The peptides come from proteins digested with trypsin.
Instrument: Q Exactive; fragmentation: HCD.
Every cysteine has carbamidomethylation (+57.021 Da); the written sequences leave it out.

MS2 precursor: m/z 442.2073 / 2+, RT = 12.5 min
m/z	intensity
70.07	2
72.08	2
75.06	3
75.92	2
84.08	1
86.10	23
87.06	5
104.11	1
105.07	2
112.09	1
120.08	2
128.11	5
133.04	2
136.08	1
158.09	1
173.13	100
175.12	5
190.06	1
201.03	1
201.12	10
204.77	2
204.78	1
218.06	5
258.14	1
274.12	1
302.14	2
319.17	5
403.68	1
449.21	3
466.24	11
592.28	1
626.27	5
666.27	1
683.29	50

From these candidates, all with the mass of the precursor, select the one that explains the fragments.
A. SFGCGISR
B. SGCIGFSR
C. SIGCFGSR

Candidate C, SIGCFGSR. Compare the matched b and y ions: 2 for A, 2 for B and 7 for C.

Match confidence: 0.99
Fragment ions: 175.12 y1 +R, 319.17 y3 +GS, 466.24 y4 +F, 626.27 y5 +C, 683.29 y6 +G, 201.12 b2 +SI, 258.14 b3 +G, 158.09 y1-NH3, 302.14 y3-NH3, 449.21 y4-NH3, 666.27 y6-NH3, 173.13 a2, 190.06 internal GC-CO, 218.06 internal GC, 86.10 immonium L/I, 112.09 immonium R-NH3, 120.08 immonium F, 133.04 immonium C(cam)